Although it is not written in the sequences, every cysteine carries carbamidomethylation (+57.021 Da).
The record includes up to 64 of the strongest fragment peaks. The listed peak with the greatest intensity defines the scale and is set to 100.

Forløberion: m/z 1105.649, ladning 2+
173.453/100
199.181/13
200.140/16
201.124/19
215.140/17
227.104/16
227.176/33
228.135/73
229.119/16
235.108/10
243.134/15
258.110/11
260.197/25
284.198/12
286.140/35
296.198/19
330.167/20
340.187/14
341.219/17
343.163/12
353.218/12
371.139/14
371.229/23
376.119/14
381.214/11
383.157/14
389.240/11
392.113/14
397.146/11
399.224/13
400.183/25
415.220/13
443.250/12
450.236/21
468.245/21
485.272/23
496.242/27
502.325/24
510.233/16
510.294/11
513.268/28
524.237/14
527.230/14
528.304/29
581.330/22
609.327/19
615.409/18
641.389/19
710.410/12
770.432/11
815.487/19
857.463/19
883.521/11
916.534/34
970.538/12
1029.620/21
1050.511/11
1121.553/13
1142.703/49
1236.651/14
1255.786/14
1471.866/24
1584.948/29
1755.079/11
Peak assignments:
m/z 260.20: y2
m/z 389.24: y3
m/z 502.33: y4
m/z 615.41: y5
m/z 815.49: y7
m/z 916.53: y8
m/z 1029.62: y9
m/z 1142.70: y10
m/z 1255.79: y11
m/z 1471.87: y13
m/z 1584.95: y14
m/z 228.14: b2
m/z 341.22: b3
m/z 513.27: b5
m/z 371.23: y3-H2O
m/z 496.24: b5-NH3
m/z 609.33: b6-NH3
m/z 200.14: a2
m/z 485.27: a5
m/z 284.20: int GLL
m/z 286.14: int LDG
m/z 330.17: int LDT
m/z 343.16: int NLD
m/z 399.22: int LDGL
m/z 400.18: int NLDG
m/z 415.22: int ITAE
m/z 443.25: int LLDT
Proposed peptide: INLDGLLDTILITAEILELK - 0.99
Modified residues: none; Formula: C101H176N22O32; Explained intensity: 49%; Cleavages seen: 14 of 19; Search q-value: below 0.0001; Taxon: Fusobacterium nucleatum; Order taken from the database: I1-N2, D4-G5, D8-T9, A14-E15, L19-K20

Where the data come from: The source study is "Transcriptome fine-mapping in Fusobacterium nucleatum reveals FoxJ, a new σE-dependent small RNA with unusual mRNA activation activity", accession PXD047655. organism=Fusobacterium nucleatum subsp. nucleatum ATCC 23726. Conditions of this sample: strain: ATCC 23726; material: cells; genome: NZ_CP028109.1. Digestion of the proteins employed trypsin. Fragmentation was carried out by HCD, with Orbitrap Fusion as the instrument.